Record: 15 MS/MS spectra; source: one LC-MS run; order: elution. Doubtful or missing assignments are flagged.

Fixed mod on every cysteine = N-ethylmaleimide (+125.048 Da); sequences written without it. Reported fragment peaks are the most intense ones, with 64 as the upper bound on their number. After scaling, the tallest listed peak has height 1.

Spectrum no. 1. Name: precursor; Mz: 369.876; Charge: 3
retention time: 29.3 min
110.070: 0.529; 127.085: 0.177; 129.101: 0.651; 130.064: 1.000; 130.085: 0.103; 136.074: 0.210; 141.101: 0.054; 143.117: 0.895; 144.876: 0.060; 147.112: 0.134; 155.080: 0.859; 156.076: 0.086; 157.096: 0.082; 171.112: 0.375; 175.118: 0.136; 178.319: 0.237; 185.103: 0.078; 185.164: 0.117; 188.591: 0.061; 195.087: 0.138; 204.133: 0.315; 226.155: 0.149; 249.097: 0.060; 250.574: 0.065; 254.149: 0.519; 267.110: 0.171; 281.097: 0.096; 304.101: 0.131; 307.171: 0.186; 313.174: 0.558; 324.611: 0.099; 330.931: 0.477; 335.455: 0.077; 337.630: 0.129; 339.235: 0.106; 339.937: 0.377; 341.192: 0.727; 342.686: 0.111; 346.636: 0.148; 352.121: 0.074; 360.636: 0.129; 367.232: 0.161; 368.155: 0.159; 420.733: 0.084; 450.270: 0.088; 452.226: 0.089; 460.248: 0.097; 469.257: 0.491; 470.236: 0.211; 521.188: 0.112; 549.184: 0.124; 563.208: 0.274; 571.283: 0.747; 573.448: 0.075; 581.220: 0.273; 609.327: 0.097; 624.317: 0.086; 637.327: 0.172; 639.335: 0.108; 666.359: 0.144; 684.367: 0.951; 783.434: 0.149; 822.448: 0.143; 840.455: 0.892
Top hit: VAPGVLTEHGK (99%)
Modified residues: none
Share of listed intensity explained: 65%
Bonds covered: 9 of 10
Peak assignments: 110.070 immonium H, 127.085 internal PG-CO, 129.101 y1-H2O, 130.085 y1-NH3, 143.117 a2, 147.112 y1, 155.080 internal PG, 157.096 internal GV, 171.112 b2, 195.087 internal HG, 204.133 y2, 249.097 internal EH-H2O, 254.149 internal PGV, 267.110 internal EH, 313.174 y9 3+, 341.192 y3, 342.686 y6 2+, 367.232 internal PGVL, 368.155 internal TEH, 420.733 y8 2+, 452.226 y4-H2O, 460.248 y9-H2O 2+, 469.257 y9 2+, 470.236 y4, 571.283 y5, 666.359 y6-H2O, 684.367 y6, 783.434 y7, 822.448 y8-H2O, 840.455 y8

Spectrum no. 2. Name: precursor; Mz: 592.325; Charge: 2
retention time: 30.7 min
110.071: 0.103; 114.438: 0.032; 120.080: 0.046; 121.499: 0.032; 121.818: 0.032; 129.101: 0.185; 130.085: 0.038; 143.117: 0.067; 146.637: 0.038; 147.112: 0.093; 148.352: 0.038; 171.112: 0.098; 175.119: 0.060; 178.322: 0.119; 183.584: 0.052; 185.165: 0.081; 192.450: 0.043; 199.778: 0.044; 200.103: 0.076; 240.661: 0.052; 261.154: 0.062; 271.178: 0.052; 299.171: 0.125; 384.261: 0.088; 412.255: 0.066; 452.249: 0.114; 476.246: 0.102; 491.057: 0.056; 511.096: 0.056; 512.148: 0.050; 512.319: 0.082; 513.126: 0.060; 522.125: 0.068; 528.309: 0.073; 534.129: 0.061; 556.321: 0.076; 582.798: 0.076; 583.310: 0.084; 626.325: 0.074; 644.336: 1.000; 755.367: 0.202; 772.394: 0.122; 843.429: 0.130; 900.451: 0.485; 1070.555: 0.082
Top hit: LGLGAQPASQNK (99%)
Modified residues: none
Share of listed intensity explained: 67%
Bonds covered: 9 of 11
Peak assignments: 129.101 y1-H2O, 130.085 y1-NH3, 143.117 a2, 147.112 y1, 171.112 b2, 200.103 internal AQ, 261.154 y2, 299.171 internal GLGA, 384.261 a5, 412.255 b5, 476.246 y4, 583.310 prec-H2O 2+, 626.325 y6-H2O, 644.336 y6, 755.367 y7-NH3, 772.394 y7, 843.429 y8, 900.451 y9, 1070.555 y11

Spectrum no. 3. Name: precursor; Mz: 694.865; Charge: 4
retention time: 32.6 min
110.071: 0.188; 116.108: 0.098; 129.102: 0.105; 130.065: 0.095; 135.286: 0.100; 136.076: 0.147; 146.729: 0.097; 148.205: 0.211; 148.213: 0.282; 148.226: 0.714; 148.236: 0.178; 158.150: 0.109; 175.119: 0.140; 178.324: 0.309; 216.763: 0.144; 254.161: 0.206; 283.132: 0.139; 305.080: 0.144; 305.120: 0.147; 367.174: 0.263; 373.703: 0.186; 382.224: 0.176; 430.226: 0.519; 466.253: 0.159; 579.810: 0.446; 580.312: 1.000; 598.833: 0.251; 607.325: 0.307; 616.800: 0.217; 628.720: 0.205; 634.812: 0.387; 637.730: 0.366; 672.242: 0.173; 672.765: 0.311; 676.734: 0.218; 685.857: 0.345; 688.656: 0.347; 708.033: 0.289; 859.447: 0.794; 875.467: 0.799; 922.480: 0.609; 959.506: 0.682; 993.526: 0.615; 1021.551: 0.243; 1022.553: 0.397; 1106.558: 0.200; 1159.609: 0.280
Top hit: RPQPQPSPAPRPPSQQPAPPQAQYR (90%)
Modified residues: none
Share of listed intensity explained: 33%
Bonds covered: 9 of 24
Taxon: Rhodotorula toruloides
Peak assignments: 136.076 immonium Y, 175.119 y1, 254.161 b2, 382.224 b3, 430.226 y7 2+, 607.325 b5, 685.857 y12 2+, 859.447 y7, 875.467 b16 2+, 959.506 b9, 993.526 y18 2+

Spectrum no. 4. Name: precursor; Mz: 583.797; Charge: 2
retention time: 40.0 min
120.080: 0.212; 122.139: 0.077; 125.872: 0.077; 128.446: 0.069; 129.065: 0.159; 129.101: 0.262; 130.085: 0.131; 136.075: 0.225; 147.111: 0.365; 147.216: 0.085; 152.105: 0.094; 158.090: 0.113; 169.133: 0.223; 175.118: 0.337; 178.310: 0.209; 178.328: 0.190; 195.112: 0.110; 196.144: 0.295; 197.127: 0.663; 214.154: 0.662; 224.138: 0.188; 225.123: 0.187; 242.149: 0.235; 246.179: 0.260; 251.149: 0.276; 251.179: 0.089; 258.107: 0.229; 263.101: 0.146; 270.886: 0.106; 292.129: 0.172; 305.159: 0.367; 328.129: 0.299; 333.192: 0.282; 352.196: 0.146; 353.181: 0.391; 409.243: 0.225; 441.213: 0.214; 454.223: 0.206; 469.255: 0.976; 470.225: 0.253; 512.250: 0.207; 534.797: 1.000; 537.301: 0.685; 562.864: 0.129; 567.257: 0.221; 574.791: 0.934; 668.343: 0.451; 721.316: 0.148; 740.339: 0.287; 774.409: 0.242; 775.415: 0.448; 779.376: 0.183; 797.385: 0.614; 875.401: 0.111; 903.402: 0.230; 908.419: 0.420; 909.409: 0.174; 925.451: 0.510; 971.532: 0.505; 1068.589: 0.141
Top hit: QIQEMGAYVK (99%)
Modified residues: none
Share of listed intensity explained: 48%
Bonds covered: 7 of 9
Peak assignments: 129.065 internal GA, 129.101 y1-H2O, 130.085 y1-NH3, 136.075 immonium Y, 147.111 y1, 214.154 a2, 224.138 b2-H2O, 225.123 b2-NH3, 242.149 b2, 246.179 y2, 258.107 internal QE, 292.129 internal GAY, 352.196 b3-H2O, 353.181 b3-NH3, 409.243 y3, 454.223 y8-H2O 2+, 537.301 y5, 574.791 prec-H2O 2+, 668.343 y6, 740.339 b7-H2O, 779.376 y7-H2O, 797.385 y7, 903.402 b8-H2O, 908.419 y8-NH3, 925.451 y8

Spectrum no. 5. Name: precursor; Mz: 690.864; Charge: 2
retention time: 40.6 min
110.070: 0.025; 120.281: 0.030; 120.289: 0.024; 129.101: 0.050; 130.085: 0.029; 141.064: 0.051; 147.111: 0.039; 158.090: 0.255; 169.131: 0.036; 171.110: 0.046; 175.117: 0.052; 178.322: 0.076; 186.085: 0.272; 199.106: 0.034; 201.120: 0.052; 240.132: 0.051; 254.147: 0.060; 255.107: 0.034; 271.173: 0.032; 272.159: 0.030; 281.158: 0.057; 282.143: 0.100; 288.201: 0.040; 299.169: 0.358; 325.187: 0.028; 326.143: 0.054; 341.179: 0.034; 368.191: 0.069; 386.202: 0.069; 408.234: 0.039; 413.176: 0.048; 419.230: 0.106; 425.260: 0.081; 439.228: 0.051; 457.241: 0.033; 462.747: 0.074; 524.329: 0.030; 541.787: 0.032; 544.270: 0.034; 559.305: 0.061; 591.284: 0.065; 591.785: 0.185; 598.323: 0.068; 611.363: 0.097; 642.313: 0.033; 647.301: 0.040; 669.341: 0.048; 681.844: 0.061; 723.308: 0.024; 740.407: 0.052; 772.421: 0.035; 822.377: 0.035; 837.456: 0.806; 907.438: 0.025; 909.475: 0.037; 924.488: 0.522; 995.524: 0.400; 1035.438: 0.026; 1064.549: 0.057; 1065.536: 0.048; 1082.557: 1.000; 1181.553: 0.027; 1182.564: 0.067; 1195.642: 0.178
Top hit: NALSASPESVHLR (99%)
Modified residues: none
Share of listed intensity explained: 78%
Bonds covered: 11 of 12
Peak assignments: 110.070 immonium H, 158.090 a2, 175.117 y1, 186.085 b2, 254.147 internal ALS-H2O, 271.173 a3, 272.159 internal ALS, 281.158 b3-H2O, 282.143 b3-NH3, 288.201 y2, 299.169 b3, 368.191 b4-H2O, 386.202 b4, 408.234 y3-NH3, 419.230 y7 2+, 425.260 y3, 439.228 b5-H2O, 457.241 b5, 462.747 y8 2+, 524.329 y4, 541.787 y10 2+, 544.270 b6, 598.323 y11 2+, 611.363 y5, 740.407 y6, 837.456 y7, 924.488 y8, 995.524 y9, 1064.549 y10-H2O, 1065.536 y10-NH3, 1082.557 y10, 1195.642 y11

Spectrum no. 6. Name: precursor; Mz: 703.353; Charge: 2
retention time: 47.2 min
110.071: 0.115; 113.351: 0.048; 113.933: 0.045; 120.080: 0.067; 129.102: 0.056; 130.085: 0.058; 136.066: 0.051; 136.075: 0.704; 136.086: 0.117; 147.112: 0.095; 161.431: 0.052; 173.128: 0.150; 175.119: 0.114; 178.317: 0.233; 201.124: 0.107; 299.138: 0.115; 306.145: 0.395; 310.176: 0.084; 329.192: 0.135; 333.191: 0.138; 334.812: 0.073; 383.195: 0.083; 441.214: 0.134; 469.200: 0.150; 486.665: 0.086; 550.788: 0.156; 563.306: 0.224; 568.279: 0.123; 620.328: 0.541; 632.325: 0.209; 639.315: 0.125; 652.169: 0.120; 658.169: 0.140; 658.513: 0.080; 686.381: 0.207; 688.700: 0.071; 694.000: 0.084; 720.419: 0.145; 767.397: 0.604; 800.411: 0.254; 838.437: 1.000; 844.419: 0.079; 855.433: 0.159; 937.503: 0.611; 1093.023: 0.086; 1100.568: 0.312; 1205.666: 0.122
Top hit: AAYYVAFGPHGPR (99%)
Modified residues: none
Share of listed intensity explained: 61%
Bonds covered: 9 of 12
Peak assignments: 110.071 immonium H, 120.080 immonium F, 136.075 immonium Y, 175.119 y1, 306.145 b3, 329.192 y3, 550.788 y10 2+, 563.306 y5, 568.279 b5, 620.328 y6, 632.325 y11 2+, 639.315 b6, 767.397 y7, 838.437 y8, 937.503 y9, 1100.568 y10

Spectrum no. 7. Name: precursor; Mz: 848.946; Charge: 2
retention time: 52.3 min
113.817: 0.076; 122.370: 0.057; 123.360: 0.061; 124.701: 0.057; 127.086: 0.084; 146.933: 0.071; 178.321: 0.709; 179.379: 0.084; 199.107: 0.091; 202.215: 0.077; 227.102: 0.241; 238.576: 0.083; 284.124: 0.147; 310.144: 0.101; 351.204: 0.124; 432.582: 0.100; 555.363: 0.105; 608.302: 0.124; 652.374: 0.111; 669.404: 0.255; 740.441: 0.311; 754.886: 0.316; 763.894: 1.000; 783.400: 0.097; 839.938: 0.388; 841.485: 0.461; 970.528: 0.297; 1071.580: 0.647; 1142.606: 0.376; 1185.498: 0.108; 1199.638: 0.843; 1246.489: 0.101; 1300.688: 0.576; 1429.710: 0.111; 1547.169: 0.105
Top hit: LGPETGATETAGGPGLIR (99%)
Modified residues: none
Share of listed intensity explained: 76%
Bonds covered: 11 of 17
Taxon: Rhodotorula toruloides
Peak assignments: 199.107 internal PE-CO, 227.102 internal PE, 284.124 internal GPE, 555.363 y5, 608.302 b7-H2O, 652.374 y7-NH3, 669.404 y7, 740.441 y8, 754.886 y16-H2O 2+, 763.894 y16 2+, 783.400 y17-H2O 2+, 839.938 prec-H2O 2+, 841.485 y9, 970.528 y10, 1071.580 y11, 1142.606 y12, 1199.638 y13, 1300.688 y14, 1429.710 y15

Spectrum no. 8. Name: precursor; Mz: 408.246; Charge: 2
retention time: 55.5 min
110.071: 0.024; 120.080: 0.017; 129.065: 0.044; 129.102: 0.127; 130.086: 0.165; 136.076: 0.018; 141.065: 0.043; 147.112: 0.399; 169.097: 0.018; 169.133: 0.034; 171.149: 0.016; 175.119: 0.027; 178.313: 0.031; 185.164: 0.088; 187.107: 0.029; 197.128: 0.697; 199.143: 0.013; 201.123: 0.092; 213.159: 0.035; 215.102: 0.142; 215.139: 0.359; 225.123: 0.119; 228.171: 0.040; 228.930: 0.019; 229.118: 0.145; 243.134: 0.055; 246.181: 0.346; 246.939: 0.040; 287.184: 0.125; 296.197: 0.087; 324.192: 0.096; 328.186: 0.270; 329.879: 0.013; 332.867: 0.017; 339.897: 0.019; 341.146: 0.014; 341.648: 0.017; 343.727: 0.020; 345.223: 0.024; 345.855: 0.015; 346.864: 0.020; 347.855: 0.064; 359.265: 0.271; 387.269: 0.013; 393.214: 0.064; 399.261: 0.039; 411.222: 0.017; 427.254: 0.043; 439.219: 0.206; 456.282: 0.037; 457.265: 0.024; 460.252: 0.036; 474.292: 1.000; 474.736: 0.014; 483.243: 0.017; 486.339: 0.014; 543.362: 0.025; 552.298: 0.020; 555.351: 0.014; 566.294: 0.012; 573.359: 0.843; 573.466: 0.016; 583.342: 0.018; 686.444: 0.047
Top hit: ELVDLVK (99%)
Modified residues: none
Share of listed intensity explained: 76%
Bonds covered: 6 of 6
Peak assignments: 129.102 y1-H2O, 130.086 y1-NH3, 147.112 y1, 185.164 internal LV-CO, 187.107 internal VD-CO, 201.123 internal DL-CO, 213.159 internal LV, 215.102 internal VD, 215.139 a2, 225.123 b2-H2O, 228.171 y2-H2O, 229.118 internal DL, 243.134 b2, 246.181 y2, 287.184 y5 2+, 324.192 b3-H2O, 328.186 internal LVD, 343.727 y6 2+, 359.265 y3, 427.254 internal VDLV, 439.219 b4-H2O, 456.282 y4-H2O, 457.265 y4-NH3, 474.292 y4, 552.298 b5-H2O, 555.351 y5-H2O, 573.359 y5, 686.444 y6

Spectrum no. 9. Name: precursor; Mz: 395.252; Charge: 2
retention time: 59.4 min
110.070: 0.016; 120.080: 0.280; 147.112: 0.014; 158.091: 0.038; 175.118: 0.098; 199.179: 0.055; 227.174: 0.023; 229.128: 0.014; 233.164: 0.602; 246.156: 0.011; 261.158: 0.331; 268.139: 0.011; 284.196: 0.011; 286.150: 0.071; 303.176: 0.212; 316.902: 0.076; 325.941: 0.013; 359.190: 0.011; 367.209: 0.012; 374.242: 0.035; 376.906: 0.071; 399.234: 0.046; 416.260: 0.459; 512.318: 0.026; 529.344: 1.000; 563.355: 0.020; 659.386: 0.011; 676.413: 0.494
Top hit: IFILGAR (60%) or LFLIGAR (35%)
The sequence fits with Ile and with Leu.
Peak assignments (top candidate): 120.080 immonium F, 158.091 y1-NH3, 175.118 y1, 199.179 internal IL-CO, 227.174 internal IL, 229.128 y2-NH3, 233.164 a2, 246.156 y2, 261.158 b2, 284.196 internal ILG, 286.150 y3-NH3, 303.176 y3, 374.242 b3, 399.234 y4-NH3, 416.260 y4, 512.318 y5-NH3, 529.344 y5, 659.386 y6-NH3, 676.413 y6

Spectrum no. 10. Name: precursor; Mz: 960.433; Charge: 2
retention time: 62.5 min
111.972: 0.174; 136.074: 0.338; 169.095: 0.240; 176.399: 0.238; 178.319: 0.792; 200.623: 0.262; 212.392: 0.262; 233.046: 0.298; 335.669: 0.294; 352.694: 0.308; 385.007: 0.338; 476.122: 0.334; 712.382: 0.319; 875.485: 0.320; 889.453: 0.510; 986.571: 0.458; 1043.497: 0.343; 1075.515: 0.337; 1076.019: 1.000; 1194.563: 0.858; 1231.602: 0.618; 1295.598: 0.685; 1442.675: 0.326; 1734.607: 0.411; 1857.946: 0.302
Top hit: AYGDAFTSM(+15.99)AGGLEMVQR (60%)
Peak assignments: 136.074 immonium Y, 889.453 y8, 1194.563 y11, 1231.602 y12-CH4SO, 1295.598 y12, 1442.675 y13

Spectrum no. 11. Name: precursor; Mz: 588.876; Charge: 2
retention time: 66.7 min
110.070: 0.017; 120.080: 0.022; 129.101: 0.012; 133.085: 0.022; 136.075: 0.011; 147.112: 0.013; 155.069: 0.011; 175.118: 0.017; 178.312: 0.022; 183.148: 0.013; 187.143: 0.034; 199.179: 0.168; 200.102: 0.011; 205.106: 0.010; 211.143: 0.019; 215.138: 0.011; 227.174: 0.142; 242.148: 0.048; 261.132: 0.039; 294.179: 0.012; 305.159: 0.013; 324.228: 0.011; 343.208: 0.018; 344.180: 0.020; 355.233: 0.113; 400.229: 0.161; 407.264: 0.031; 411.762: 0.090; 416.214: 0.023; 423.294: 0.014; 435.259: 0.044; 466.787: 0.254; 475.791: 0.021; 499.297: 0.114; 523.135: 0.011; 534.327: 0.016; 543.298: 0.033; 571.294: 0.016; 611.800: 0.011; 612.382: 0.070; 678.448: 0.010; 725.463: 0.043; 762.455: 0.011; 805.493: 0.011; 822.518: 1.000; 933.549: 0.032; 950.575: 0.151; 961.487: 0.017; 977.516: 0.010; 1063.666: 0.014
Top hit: ILQPLLVGPAR (99%)
Modified residues: none
Share of listed intensity explained: 77%
Bonds covered: 9 of 10
Peak assignments: 175.118 y1, 183.148 internal PL-CO, 199.179 a2, 211.143 internal PL, 227.174 b2, 242.148 internal LQ, 324.228 internal PLL, 343.208 y3, 355.233 b3, 400.229 y4, 411.762 y8 2+, 423.294 internal PLLV, 435.259 b4-NH3, 475.791 y9 2+, 499.297 y5, 612.382 y6, 678.448 b6, 725.463 y7, 805.493 y8-NH3, 822.518 y8, 933.549 y9-NH3, 950.575 y9, 1063.666 y10

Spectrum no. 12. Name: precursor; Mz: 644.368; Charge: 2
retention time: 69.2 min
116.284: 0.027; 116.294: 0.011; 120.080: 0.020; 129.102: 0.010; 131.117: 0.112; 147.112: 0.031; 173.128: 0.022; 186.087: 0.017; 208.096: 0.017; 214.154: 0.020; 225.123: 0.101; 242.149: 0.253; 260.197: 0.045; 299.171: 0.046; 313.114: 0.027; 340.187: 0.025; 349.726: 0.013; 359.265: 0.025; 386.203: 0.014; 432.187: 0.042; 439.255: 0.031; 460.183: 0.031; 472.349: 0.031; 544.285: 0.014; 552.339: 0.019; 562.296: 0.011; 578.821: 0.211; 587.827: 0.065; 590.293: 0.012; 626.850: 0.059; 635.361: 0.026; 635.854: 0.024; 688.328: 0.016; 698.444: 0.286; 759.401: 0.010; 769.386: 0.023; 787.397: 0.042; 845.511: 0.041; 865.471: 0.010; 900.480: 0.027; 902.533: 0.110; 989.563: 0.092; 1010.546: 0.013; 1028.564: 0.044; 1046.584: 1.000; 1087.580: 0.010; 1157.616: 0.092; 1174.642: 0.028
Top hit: IQGSGFPELVIK (99%)
Modified residues: none
Share of listed intensity explained: 83%
Bonds covered: 10 of 11
Peak assignments: 120.080 immonium F, 129.102 y1-H2O, 147.112 y1, 186.087 internal QG, 214.154 a2, 225.123 b2-NH3, 242.149 b2, 260.197 y2, 299.171 b3, 340.187 internal PEL, 349.726 y6 2+, 359.265 y3, 386.203 b4, 439.255 internal PELV, 472.349 y4, 552.339 internal PELVI, 562.296 a6, 578.821 y11-H2O 2+, 587.827 y11 2+, 590.293 b6, 635.361 prec-H2O 2+, 635.854 prec-NH3 2+, 698.444 y6, 845.511 y7, 902.533 y8, 989.563 y9, 1046.584 y10, 1157.616 y11-NH3, 1174.642 y11

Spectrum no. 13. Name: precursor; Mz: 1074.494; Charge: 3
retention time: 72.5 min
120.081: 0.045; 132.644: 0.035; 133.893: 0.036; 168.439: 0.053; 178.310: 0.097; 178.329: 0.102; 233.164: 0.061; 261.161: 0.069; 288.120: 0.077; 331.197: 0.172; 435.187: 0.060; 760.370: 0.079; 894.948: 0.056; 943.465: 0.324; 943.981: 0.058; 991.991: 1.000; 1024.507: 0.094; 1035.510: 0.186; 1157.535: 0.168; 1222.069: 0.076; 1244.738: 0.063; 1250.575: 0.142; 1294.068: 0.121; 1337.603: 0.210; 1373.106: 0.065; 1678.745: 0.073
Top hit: LFSEASSGEDESPPPTAGGMHLNPTFSFPSK (90%)
Modified residues: none
Share of listed intensity explained: 82%
Bonds covered: 13 of 30
Taxon: Rhodotorula toruloides
Peak assignments: 120.081 immonium F, 233.164 a2, 261.161 b2, 288.120 internal SEA, 331.197 y3, 435.187 internal FSEA, 760.370 y14 2+, 894.948 y17 2+, 943.465 y18 2+, 991.991 y19 2+, 1024.507 y9, 1035.510 y20 2+, 1157.535 y22 2+, 1222.069 y23 2+, 1250.575 y24 2+, 1337.603 y26 2+, 1373.106 y27 2+

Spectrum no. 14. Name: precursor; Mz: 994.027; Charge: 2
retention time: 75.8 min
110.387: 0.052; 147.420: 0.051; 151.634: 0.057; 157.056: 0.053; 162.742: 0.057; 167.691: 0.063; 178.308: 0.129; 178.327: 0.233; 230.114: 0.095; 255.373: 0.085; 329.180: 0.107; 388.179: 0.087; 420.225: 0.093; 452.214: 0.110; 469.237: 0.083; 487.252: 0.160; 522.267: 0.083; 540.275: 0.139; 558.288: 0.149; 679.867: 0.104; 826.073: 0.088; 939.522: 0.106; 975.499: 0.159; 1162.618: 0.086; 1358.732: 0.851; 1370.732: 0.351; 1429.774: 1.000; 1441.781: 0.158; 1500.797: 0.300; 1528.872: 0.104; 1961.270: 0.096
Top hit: AASTQVAPVSLSNIEVSWK (90%)
Modified residues: none
Share of listed intensity explained: 50%
Bonds covered: 5 of 18
Peak assignments: 230.114 b3, 329.180 internal TQV, 420.225 y3, 540.275 b6-H2O, 558.288 b6, 679.867 y12 2+, 1162.618 y10, 1358.732 y12, 1429.774 y13

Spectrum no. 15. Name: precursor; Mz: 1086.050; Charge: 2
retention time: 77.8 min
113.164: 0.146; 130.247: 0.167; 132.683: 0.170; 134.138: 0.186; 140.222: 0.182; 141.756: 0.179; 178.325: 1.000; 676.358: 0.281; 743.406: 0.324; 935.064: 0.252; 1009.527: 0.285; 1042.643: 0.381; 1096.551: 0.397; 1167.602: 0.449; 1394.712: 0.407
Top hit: LATAYQENLASGYLATLESR (90%)
Modified residues: none
Share of listed intensity explained: 38%
Bonds covered: 5 of 19
Peak assignments: 676.358 y6, 1009.527 y9, 1096.551 y10, 1167.602 y11, 1394.712 y13

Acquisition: Species listed for the study: Yarrowia lipolytica and Rhodotorula toruloides. The study tests whether lipid accumulation in nitrogen- or phosphorus-limited oleaginous yeasts comes from higher lipid biosynthetic flux or from less dilution by growth, using 13C-glucose tracing and quantitative proteomics in Rhodotorula toruloides and Yarrowia lipolytica. These runs are label-free, absolute-quantification proteomics of R. toruloides lysate spiked with the UPS2 standard and fractionated by reverse-phase HPLC. The protease here was trypsin. Fragmentation used: HCD.